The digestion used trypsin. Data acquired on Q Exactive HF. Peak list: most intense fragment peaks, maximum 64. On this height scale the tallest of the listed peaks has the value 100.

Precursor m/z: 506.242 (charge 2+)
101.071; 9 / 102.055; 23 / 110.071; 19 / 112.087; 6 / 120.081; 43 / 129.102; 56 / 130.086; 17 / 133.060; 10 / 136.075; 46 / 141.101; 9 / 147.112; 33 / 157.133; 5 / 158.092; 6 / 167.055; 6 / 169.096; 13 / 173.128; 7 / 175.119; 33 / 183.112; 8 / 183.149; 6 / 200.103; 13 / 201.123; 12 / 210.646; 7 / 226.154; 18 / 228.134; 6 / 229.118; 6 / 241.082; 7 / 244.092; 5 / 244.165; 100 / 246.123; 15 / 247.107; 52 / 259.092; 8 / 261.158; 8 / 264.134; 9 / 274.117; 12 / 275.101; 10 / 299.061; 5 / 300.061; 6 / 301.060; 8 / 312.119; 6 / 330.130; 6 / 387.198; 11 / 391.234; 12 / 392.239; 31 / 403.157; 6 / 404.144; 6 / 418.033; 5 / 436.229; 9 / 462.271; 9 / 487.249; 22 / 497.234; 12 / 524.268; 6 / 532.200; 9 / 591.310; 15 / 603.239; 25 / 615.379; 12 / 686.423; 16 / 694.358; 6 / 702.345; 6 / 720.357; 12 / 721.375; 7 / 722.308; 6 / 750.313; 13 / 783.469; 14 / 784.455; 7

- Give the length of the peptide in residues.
  Length: 8 residues.

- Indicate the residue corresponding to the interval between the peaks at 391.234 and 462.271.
  The distance between the peaks is 71.037, which fits the residue mass of alanine (A), 71.037.

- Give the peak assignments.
  101.071 a1, 102.055 immonium E, 120.081 immonium F, 129.102 y1-18, 130.086 y1-17, 136.075 immonium Y, 147.112 y1, 226.154 y2-18, 241.082 int(EE-18), 244.165 y2, 259.092 int(EE), 264.134 a2, 274.117 b2-18, 275.101 b2-17, 312.119 int(EEA-18), 330.130 int(EEA), 391.234 y3, 403.157 b3-18, 404.144 b3-17, 462.271 y4, 497.234 precursor-18^2+, 532.200 b4-18, 591.310 y5, 603.239 b5-18, 702.345 y6-18, 720.357 y6, 750.313 b6-18

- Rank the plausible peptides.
  QYEEAFPK (confidence 99%)

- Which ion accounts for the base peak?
  Ion: y2. m/z: 244.165. Corresponds to the last 2 residues (PK), charge 1+.

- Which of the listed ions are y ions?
  y1, y2, y3, y4, y5 and y6.

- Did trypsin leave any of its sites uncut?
  None were missed.

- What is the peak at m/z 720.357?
  m/z 720.357: y6, the last 6 residues (EEAFPK), charge 1+.